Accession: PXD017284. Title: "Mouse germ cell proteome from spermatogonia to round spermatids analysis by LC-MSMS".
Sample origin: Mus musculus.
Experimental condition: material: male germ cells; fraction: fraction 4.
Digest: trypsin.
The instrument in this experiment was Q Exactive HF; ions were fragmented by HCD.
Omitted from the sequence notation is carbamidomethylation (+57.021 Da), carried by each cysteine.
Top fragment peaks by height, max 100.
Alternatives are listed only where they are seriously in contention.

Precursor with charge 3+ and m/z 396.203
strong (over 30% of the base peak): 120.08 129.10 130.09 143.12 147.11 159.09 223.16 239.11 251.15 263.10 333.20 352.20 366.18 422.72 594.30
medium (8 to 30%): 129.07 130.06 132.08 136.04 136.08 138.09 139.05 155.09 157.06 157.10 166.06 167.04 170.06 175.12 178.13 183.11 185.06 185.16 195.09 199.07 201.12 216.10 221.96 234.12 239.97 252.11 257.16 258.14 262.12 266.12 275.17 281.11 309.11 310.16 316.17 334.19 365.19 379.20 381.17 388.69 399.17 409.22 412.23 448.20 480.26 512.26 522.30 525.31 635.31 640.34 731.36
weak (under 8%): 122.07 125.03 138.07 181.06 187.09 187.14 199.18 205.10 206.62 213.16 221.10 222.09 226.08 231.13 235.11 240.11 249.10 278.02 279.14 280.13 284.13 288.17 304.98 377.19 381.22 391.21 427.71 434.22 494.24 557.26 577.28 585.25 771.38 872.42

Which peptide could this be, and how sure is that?
NEVLHNFWK - very high

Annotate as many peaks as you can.
imm. F: 120.08
y1-18: 129.10
y1-17: 130.09
y1: 147.11
imm. W: 159.09
a2: 216.10
b2-18: 226.08
y2-17: 316.17
y2: 333.20
internal LHN: 365.19
y5(2+): 366.18
internal HNF: 399.17
y6(2+): 422.72
b7(2+): 427.71
internal NFW: 448.20
y3: 480.26
internal LHNF: 512.26
y4-17: 577.28
internal HNFW: 585.25
y4: 594.30
y5: 731.36

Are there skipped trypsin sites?
None.

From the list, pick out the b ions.
b7.

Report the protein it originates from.
TATA box-binding protein-associated factor RNA polymerase I subunit B (Taf1b, P97358), residues 102 to 110.